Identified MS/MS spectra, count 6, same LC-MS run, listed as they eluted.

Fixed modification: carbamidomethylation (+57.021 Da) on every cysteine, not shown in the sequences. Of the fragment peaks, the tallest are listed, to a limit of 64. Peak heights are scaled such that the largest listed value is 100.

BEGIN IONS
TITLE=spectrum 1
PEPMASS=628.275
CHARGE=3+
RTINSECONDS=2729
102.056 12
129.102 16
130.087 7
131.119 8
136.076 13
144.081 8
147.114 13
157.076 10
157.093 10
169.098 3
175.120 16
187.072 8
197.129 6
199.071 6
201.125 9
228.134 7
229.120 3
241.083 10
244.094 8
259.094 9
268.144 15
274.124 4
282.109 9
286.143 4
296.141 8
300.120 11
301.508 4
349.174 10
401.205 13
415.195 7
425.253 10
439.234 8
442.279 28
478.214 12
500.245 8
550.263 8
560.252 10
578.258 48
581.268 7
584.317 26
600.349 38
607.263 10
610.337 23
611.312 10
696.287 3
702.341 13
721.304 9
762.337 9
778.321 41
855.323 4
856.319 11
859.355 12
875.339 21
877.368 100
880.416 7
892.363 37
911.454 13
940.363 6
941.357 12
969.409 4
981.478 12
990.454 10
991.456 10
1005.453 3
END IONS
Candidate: EREYPSDLNGNEESDK isolated at M+1, probability 99%
Formula: C76H116N22O34
Theoretical neutral mass: 1880.8024 Da
Explained intensity: 59%
Cleavages seen: 11 of 15
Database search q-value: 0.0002
Organism: Gallus gallus
Stretches of unproven order: E1-E3, P5-S6, S14-D15
Annotated peaks:
147.114 → y(1)
349.174 → y(3)
478.214 → y(4)
607.263 → y(5)
721.304 → y(6)
778.321 → y(7)
892.363 → y(8)
1005.453 → y(9)
415.195 → b(3)
578.258 → b(4)
762.337 → b(6)
877.368 → b(7)
990.454 → b(8)
581.268 → b(10)^2+
129.102 → y(1)-H2O
130.087 → y(1)-NH3
875.339 → y(8)-NH3
268.144 → b(2)-H2O
560.252 → b(4)-H2O
859.355 → b(7)-H2O
102.056 → a(1)
550.263 → a(4)
201.125 → internal DL-CO
228.134 → internal LN
229.120 → internal DL
241.083 → internal EE-H2O
244.094 → internal NE
259.094 → internal EE
282.109 → internal PSD-H2O
300.120 → internal PSD
136.076 → immonium Y
991.456 → b(8) iso1

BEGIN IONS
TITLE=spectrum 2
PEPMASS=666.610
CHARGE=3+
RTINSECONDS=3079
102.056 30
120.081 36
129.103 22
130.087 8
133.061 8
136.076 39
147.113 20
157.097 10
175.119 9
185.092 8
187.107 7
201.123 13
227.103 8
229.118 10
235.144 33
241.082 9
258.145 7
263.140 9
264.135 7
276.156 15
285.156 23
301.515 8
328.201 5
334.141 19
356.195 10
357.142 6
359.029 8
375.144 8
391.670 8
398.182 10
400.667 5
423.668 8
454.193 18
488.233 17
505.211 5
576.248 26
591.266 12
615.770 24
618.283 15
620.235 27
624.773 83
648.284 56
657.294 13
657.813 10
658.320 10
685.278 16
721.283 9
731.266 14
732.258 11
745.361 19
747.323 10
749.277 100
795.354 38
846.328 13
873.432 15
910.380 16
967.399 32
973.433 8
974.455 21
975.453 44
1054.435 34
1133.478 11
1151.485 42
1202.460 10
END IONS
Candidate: KNDM(ox)DEPPSGDFGGEEEK isolated at M+1, probability 99%
Formula: C81H121N21O36S
Theoretical neutral mass: 1995.8004 Da
Explained intensity: 66%
Cleavages seen: 12 of 17
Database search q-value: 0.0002
Organism: Gallus gallus
Stretches of unproven order: K1-M4, G14-E16
Annotated peaks:
147.113 → y(1)
276.156 → y(2)
591.266 → y(5)
648.284 → y(6)
795.354 → y(7)
398.182 → y(7)^2+
910.380 → y(8)
967.399 → y(9)
1054.435 → y(10)
1151.485 → y(11)
576.248 → y(11)^2+
624.773 → y(12)^2+
505.211 → b(4)
620.235 → b(5)
749.277 → b(6)
375.144 → b(6)^2+
846.328 → b(7)
423.668 → b(7)^2+
1202.460 → b(11)
129.103 → y(1)-H2O
130.087 → y(1)-NH3
258.145 → y(2)-H2O
1133.478 → y(11)-H2O
615.770 → y(12)-H2O^2+
685.278 → b(6)-CH4SO
731.266 → b(6)-H2O
732.258 → b(6)-NH3
721.283 → a(6)
157.097 → internal PS-CO
185.092 → internal PS
227.103 → internal EP
357.142 → internal PSGD
454.193 → internal PPSGD
102.056 → immonium E
120.081 → immonium F

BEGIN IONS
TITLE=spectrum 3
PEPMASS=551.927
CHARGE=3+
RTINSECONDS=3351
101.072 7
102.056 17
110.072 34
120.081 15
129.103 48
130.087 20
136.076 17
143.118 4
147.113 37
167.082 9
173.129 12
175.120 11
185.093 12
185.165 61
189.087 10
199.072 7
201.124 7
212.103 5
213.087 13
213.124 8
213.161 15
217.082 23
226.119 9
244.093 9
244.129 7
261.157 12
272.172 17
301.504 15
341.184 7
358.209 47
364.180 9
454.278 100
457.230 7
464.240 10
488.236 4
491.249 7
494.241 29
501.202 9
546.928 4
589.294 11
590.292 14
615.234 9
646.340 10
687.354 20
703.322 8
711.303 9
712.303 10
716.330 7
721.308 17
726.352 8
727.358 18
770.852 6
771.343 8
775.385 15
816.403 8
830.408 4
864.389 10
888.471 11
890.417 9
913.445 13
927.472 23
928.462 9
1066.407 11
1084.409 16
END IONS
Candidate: LVEDEDHLETDPNK, probability 99%
Formula: C69H108N18O29
Theoretical neutral mass: 1652.7530 Da
Explained intensity: 37%
Cleavages seen: 8 of 13
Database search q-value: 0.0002
Stretches of unproven order: E3-D4, E5-H7, E9-D11
Annotated peaks:
147.113 → y(1)
261.157 → y(2)
358.209 → y(3)
703.322 → y(6)
816.403 → y(7)
721.308 → y(12)^2+
770.852 → y(13)^2+
213.161 → b(2)
457.230 → b(4)
129.103 → y(1)-H2O
130.087 → y(1)-NH3
244.129 → y(2)-NH3
341.184 → y(3)-NH3
712.303 → y(12)-H2O^2+
185.165 → a(2)
102.056 → immonium E
110.072 → immonium H

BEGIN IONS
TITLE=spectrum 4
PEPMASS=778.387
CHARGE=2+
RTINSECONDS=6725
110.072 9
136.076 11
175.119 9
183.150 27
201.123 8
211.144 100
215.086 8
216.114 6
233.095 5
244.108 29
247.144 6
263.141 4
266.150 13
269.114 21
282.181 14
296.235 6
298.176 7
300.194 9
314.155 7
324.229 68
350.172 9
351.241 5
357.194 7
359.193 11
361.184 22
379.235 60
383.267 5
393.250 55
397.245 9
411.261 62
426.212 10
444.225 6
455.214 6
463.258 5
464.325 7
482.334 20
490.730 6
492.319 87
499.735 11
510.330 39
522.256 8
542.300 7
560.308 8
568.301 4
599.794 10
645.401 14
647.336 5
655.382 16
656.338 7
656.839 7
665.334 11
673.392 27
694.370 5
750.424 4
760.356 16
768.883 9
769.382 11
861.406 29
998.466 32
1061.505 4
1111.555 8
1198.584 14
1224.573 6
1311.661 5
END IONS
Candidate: GWLSLHTGNLDGER isolated at M+1, probability 99%
Formula: C67H103N21O22
Theoretical neutral mass: 1553.7587 Da
Explained intensity: 25%
Cleavages seen: 8 of 13
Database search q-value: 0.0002
Organism: Gallus gallus
Stretches of unproven order: G1-W2, G8-D11, G12-E13
Annotated peaks:
175.119 → y(1)
361.184 → y(3)
760.356 → y(7)
861.406 → y(8)
998.466 → y(9)
499.735 → y(9)^2+
1111.555 → y(10)
1198.584 → y(11)
599.794 → y(11)^2+
1311.661 → y(12)
656.338 → y(12)^2+
244.108 → b(2)
357.194 → b(3)
444.225 → b(4)
694.370 → b(6)
490.730 → y(9)-H2O^2+
647.336 → y(12)-H2O^2+
426.212 → b(4)-H2O
216.114 → a(2)
768.883 → prec-H2O^2+
769.382 → prec-NH3^2+
110.072 → immonium H
656.839 → y(12)^2+ iso1

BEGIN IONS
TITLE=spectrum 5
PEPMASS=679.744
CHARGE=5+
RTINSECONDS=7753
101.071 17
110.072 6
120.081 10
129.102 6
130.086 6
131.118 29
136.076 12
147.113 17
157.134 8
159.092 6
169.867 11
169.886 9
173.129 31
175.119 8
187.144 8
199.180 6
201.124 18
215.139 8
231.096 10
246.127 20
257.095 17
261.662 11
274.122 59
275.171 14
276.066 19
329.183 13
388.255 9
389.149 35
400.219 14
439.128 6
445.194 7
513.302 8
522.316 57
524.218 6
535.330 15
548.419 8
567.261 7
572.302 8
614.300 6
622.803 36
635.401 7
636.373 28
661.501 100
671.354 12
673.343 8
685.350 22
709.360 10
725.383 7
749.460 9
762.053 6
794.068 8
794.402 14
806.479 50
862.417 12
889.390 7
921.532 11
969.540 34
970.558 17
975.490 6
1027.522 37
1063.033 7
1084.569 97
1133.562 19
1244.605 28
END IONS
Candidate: SLQALTEVDGPSAAPSQTHHSNPFGTQIPLHR isolated at M+1, probability 90%
Formula: C147H229N45O48
Theoretical neutral mass: 3392.6862 Da
Explained intensity: 29%
Cleavages seen: 11 of 31
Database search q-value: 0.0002
Stretches of unproven order: S1-L2, T6-G10, P11-A13, P15-F24, G25-Q27, P29-H31
Annotated peaks:
175.119 → y(1)
522.316 → y(4)
261.662 → y(4)^2+
635.401 → y(5)
921.532 → y(8)
1027.522 → y(18)^2+
685.350 → y(18)^3+
1063.033 → y(19)^2+
794.068 → y(22)^3+
201.124 → b(2)
329.183 → b(3)
400.219 → b(4)
513.302 → b(5)
1133.562 → y(21)-NH3^2+
725.383 → b(7)-H2O
173.129 → a(2)
445.194 → internal TEVD
101.071 → immonium Q
110.072 → immonium H
120.081 → immonium F
794.402 → y(22)^3+ iso1

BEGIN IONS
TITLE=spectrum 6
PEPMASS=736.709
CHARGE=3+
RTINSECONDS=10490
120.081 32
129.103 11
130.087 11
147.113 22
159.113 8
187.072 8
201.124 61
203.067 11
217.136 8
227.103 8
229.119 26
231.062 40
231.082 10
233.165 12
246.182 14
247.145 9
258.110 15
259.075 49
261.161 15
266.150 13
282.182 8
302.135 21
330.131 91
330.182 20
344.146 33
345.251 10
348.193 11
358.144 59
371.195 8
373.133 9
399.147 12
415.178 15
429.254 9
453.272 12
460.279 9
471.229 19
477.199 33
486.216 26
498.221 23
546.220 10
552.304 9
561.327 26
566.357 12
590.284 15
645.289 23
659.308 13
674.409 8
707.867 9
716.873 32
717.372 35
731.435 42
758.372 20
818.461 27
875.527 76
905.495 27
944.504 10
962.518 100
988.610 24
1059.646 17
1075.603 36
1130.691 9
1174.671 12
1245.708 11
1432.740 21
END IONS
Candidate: DDVFLSVPCVLGSSGITDVVK isolated at M+1, probability 90%
Formula: C97H159N23O33S
Theoretical neutral mass: 2206.1191 Da
Explained intensity: 54%
Cleavages seen: 16 of 20
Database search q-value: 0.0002
Organism: Gallus gallus
Stretches of unproven order: S6-C9
Annotated peaks:
147.113 → y(1)
246.182 → y(2)
345.251 → y(3)
460.279 → y(4)
561.327 → y(5)
674.409 → y(6)
731.435 → y(7)
818.461 → y(8)
905.495 → y(9)
962.518 → y(10)
1075.603 → y(11)
1174.671 → y(12)
231.062 → b(2)
330.131 → b(3)
477.199 → b(4)
590.284 → b(5)
129.103 → y(1)-H2O
130.087 → y(1)-NH3
944.504 → y(10)-H2O
707.867 → y(14)-NH3^2+
659.308 → b(6)-H2O
758.372 → b(7)-H2O
203.067 → a(2)
302.135 → a(3)
201.124 → internal LS
233.165 → internal FL-CO
247.145 → internal VF
261.161 → internal FL
330.182 → internal FLS-H2O
348.193 → internal FLS
120.081 → immonium F

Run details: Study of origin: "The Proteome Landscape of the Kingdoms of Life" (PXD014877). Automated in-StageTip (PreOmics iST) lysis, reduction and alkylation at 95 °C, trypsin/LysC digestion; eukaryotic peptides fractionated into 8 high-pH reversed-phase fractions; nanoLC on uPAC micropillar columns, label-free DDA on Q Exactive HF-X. Sample conditions: organism: Gallus gallus; fraction: high-pH fraction 7. The proteins had been digested by trypsin. Spectra were acquired by HCD fragmentation.